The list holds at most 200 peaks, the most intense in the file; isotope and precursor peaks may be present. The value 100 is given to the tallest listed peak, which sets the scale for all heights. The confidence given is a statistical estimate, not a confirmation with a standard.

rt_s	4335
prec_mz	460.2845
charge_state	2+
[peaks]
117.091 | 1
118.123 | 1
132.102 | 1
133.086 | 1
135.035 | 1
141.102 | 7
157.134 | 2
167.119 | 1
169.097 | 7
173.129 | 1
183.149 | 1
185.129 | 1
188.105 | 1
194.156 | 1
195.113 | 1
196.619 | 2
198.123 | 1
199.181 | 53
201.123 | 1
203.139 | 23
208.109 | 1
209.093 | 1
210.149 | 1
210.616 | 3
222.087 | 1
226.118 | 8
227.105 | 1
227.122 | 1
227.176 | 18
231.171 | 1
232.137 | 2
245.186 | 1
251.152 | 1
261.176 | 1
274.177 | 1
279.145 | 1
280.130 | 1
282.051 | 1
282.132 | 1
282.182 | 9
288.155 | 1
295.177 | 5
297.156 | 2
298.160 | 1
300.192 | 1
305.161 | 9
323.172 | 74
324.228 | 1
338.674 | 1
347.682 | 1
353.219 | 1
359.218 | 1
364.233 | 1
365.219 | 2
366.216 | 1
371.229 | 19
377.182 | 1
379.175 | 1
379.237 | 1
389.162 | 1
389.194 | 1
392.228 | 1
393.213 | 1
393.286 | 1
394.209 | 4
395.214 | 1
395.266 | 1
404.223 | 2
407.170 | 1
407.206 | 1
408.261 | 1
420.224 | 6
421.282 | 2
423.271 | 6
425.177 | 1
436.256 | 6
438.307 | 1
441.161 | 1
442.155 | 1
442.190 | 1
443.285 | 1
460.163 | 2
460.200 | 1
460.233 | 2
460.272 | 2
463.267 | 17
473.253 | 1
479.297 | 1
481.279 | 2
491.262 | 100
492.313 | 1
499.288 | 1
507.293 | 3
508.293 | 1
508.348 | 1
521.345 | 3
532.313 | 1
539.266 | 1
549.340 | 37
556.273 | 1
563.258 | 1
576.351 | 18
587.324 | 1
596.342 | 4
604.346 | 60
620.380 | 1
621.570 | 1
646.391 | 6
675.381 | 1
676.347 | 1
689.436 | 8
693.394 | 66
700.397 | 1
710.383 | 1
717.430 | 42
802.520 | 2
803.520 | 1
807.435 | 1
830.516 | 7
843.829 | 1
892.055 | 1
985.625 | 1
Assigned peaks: 491.262 int. PPQPA; 323.172 int. PPQ; 693.394 y7; 604.346 int. PPQPAL; 199.181 a2; 717.430 b7; 549.340 b5; 203.139 y2; 371.229 y4; 227.176 b2; 282.182 int. PAL; 226.118 int. PQ; 689.436 a7; 830.516 b8; 169.097 int. PA; 141.102 int. PA-CO; 420.224 int. PPQP; 646.391 b6; 436.256 int. LPPQ; 596.342 y6; 394.209 int. PQPA; 507.293 int. PQPAL; 521.345 a5; 297.156 int. QPA; 421.282 b4; 802.520 a8; 324.228 b3; 274.177 y3; 185.129 y2-H2O; 700.397 b7-NH3; 195.113 int. PP; 198.123 int. PQ-CO; 499.288 y5; 167.119 int. PP-CO; 353.219 y4-H2O; 532.313 b5-NH3; 393.286 a4; 298.160 int. QPA iso1; 803.520 a8 iso1; 395.214 int. PQPA iso1; 508.293 int. PQPAL iso1; 227.122 int. PQ iso1
ID: LLPPQPALA
Confidence: confident
Not ruled out: none
Elemental formula: C44H74N10O11
Calculated monoisotopic mass: 918.5539 Da
Precursor error: +0.6 ppm
Protein's organism: Homo sapiens
Stretches of unproven order: none

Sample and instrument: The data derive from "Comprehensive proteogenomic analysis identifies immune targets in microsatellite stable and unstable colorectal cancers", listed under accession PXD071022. The sample comes from Homo sapiens. The sample: material: primary tumor tissue (rectum); clinical group: rectum adenocarcinoma; extract: HLA class I peptides (W6/32 immunoprecipitation). Protease treatment was omitted before the peptides were measured. Which instrument? Orbitrap Ascend.